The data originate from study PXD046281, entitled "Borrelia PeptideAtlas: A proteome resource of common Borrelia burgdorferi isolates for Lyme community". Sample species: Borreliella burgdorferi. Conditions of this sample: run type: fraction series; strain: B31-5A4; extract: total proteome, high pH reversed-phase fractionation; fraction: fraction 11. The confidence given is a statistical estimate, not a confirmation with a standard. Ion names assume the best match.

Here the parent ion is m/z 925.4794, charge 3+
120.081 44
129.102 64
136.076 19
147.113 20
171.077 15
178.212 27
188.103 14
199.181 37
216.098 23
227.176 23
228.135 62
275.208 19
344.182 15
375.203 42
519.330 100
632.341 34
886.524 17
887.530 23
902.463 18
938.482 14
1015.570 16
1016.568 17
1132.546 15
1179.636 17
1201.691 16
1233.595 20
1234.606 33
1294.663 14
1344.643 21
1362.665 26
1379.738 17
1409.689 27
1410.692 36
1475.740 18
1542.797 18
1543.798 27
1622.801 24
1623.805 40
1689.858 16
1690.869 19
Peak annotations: none
Suggested sequence: not identified
Neutral mass: 2773.416 Da